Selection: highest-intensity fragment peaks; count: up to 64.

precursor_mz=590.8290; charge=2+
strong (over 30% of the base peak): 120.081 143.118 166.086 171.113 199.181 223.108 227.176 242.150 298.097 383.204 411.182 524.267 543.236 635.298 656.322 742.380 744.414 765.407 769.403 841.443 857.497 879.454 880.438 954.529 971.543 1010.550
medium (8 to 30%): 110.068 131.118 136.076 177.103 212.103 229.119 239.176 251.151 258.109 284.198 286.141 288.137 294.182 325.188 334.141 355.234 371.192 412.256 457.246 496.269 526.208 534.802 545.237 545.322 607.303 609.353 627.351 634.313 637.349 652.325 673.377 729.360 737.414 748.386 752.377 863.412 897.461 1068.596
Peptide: GIIQLLC(+57.02)HLN (0.99)
Modified residues: carbamidomethylation on C7
Elemental formula: C52H89N15O14S
Calculated mass: 1179.6434 Da
Explained intensity: 38%
Backbone bonds with an ion: 6 of 9
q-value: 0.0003
Protein: Cytosol aminopeptidase (g.23098, A0A1B6G7K8)
Position in protein: 495-504
Precursor neutral mass: 1179.643 Da
Termini: one end was not made by the enzyme
Order not fixed by the main ion series: G1-I2, H8-N10
Fragment assignments:
y3 383.204
y4 543.236
y5 656.322
y6 769.403
y7 897.461
y8 1010.550
b2 171.113
b3 284.198
b4 412.256
y2-NH3 229.119
y4-NH3 526.208
y6-NH3 752.377
y7-NH3 880.438
a2 143.118
IIQ internal 355.234
LC(+57.02)H internal 411.182
LLC(+57.02)H internal 524.267

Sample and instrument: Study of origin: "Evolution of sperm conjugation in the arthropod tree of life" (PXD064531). The sample: organism: Cuerna striata; material: spermatostyles (pooled from several males); extract: SDS-PAGE gel slice, in-gel tryptic digest; fraction: gel slice 4. Proteins were cut into peptides with trypsin. Source instrument: Orbitrap Fusion Lumos.